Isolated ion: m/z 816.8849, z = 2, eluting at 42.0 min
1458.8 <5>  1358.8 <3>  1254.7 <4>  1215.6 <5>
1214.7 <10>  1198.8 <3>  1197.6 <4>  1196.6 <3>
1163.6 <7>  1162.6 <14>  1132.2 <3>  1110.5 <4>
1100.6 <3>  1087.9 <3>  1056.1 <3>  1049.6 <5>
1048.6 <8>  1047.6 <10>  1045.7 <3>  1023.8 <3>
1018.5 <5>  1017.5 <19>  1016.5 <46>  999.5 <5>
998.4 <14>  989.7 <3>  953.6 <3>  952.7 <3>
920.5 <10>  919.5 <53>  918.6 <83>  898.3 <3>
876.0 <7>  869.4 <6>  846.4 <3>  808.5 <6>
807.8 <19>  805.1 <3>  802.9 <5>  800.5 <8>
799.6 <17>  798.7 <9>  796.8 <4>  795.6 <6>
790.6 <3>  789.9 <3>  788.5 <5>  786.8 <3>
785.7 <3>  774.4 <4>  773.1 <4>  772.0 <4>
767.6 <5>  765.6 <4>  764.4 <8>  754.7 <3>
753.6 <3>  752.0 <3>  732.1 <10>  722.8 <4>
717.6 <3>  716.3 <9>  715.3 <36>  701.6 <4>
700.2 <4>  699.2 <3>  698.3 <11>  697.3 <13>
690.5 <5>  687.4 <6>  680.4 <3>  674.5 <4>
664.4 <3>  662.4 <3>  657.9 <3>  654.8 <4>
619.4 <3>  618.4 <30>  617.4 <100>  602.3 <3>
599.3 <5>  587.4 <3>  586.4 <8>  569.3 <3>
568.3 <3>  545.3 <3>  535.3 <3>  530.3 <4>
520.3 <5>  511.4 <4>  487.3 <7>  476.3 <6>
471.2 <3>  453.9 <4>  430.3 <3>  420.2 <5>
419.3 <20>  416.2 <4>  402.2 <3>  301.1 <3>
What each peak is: 419.3 y3, 420.2 y3+i, 471.2 b5, 520.3 y4, 568.3 b6-H2O, 586.4 b6, 587.4 b6+i, 599.3 y5-H2O, 617.4 y5, 618.4 y5+i, 687.4 a7, 697.3 b7-H2O, 715.3 b7, 716.3 b7+i, 732.1 y13(2+), 764.4 y6, 807.8 prec-H2O(2+), 869.4 b9, 918.6 y8, 919.5 y8+i, 998.4 b10-H2O, 1016.5 b10, 1017.5 b10+i, 1047.6 y9, 1048.6 y9+i, 1162.6 y10, 1163.6 y10+i, 1196.6 b12-H2O, 1197.6 b12-NH3, 1198.8 b12-NH3+i, 1214.7 b12, 1215.6 b12+i, 1458.8 b14
Candidates: {"VADGQDEPGFPTPFR": "99%"}
Calculated mass: 1631.7580 Da; Mass error: -1.7 ppm; Cleavages seen: 9 of 14; Protein match: Uncharacterized protein (Tb11.01.1810, Q383S4); Observed mass: 1631.755 Da; Order taken from the database: V1-A2, D3-Q5, P8-G9, P13-F14

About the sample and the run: The sample was prepared from Trypanosoma brucei brucei TREU927. Sample details: strain: TREU927; material: affinity-purified mitoribosomal small subunit assembly intermediate. The protease used was trypsin. Instrument of acquisition: LTQ Orbitrap Elite. Fragment masses are of low resolution, good to about 0.5 m/z.